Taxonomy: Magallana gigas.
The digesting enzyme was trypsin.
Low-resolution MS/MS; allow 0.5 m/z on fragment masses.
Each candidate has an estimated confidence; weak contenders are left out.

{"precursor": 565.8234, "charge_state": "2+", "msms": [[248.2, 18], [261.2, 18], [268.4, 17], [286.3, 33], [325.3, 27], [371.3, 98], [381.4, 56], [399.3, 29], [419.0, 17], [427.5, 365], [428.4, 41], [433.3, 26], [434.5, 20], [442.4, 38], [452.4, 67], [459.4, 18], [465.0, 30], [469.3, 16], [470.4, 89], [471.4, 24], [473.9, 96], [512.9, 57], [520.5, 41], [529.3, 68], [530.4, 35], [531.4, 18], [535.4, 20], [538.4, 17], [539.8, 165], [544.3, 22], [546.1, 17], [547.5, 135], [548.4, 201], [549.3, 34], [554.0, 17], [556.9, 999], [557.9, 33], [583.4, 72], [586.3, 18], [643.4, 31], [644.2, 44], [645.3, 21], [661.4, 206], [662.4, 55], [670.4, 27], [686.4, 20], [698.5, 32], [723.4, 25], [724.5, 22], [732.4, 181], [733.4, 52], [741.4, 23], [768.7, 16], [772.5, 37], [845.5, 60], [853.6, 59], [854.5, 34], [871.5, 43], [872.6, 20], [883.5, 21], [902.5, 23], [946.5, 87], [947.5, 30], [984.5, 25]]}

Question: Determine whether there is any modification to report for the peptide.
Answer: None.

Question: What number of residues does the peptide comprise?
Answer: Residue count: 11.

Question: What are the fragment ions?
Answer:
ion	m/z
y(2)	248.2
y(4)	433.3
y(5)	548.4
y(6)	661.4
y(7)	732.4
y(8)	845.5
y(9)	946.5
y(9)^2	473.9
b(3)	286.3
b(4)	399.3
b(5)	470.4
b(6)	583.4
b(7)	698.5
b(9)	883.5
b(10)	984.5
y(6)-H2O	643.4
b(4)-H2O	381.4
b(5)-H2O	452.4
a(4)	371.3
a(5)	442.4
prec-H2O^2	556.9
b(5) iso1	471.4
y(5) iso1	549.3
y(6) iso1	662.4
y(7) iso1	733.4
y(9) iso1	947.5

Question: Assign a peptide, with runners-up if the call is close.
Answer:
  ALTLAIDNATK | very high, 99%

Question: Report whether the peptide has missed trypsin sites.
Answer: Missed cleavages: none.

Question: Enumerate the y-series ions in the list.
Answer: y2, y4, y5, y6, y7, y8 and y9.

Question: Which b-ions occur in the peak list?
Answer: b3, b4, b5, b6, b7, b9 and b10.